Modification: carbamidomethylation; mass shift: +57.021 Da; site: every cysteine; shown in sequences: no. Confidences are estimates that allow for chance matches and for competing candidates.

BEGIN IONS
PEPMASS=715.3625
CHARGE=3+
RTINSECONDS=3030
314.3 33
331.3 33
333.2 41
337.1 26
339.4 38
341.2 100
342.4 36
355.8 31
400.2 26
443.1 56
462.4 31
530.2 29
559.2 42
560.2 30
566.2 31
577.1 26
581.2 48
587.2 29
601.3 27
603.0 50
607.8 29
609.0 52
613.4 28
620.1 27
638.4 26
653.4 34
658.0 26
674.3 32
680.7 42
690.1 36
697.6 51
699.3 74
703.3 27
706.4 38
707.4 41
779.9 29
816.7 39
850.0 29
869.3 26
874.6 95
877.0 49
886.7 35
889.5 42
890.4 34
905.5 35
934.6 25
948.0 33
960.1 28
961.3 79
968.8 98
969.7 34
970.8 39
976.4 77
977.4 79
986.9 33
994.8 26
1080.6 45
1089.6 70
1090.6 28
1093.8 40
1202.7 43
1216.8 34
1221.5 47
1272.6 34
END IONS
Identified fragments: 337.1 -> y3 | 587.2 -> y5 | 961.3 -> y9 | 674.3 -> y13(2+) | 968.8 -> y19(2+) | 443.1 -> b4 | 779.9 -> b16(2+) | 948.0 -> b19(2+)
ID: HAFSPVASVESASGETLHSPK(+6.02) [0.99]
Modified residues: a heavy SILAC label on K21
Molecular formula: C87[13C]6H144N26O32
Bond coverage: 7 of 20
Protein's organism: Mus musculus
Measured neutral mass: 2143.066 Da

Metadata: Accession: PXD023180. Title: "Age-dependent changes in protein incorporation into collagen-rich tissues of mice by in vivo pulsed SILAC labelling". The biological material was derived from Mus musculus. Experimental condition: treatment: pulsed SILAC heavy lysine diet. Digest: trypsin. Note that fragmentation was by CID. Fragment masses are of low resolution, good to about 0.5 m/z.